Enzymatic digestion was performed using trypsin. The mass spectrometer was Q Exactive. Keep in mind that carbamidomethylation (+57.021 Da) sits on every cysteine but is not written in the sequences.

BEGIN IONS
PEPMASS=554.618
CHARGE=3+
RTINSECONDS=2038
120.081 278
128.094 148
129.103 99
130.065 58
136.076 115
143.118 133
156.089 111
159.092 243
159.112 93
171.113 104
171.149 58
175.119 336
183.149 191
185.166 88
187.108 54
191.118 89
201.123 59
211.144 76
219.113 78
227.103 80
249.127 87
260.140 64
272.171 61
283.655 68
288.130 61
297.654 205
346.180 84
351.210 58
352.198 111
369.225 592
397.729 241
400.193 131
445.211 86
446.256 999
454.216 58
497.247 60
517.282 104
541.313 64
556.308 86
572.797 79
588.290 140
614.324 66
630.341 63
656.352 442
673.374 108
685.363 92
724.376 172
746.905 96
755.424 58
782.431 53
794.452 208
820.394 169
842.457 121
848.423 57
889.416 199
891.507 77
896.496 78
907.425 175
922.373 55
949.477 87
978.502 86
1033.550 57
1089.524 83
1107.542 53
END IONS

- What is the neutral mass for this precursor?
  Multiplying (m/z − 1.00728) by 3 gives a neutral mass of 1660.832 Da.

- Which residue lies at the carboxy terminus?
  Arginine (R)

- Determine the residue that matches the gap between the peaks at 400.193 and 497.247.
  That is a gap of 97.054, so it matches proline (P) (residue mass 97.053).

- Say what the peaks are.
  y1 +R 175.119, y2 +P 272.171, y3 +P 369.225, y5 +TW 656.352, y6 +V 755.424, y7 +S 842.457, b4 400.193, b5 +P 497.247, b5 2+ 249.127, b6 2+ +P 297.654, b7 2+ +P 346.180, b8 +E 820.394, b9 +S 907.425, b9 2+ 454.216, b11 +VT 1107.542, y3-NH3 352.198, b9-H2O 889.416, b9-H2O 2+ 445.211, b11-H2O 1089.524, imm W 159.092

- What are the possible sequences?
  AGDRPPPESVTWPPR (confidence 0.99)

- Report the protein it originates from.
  Tyrosine specific protein phosphatase (FRAAL1993, Q0RP91), residues 60 to 74.

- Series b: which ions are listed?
  b4, b5, b6, b7, b8, b9 and b11.

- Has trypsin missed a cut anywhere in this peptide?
  No.

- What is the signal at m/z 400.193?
  Peak m/z 400.193 -> b4: the first 4 residues (AGDR), charge 1+.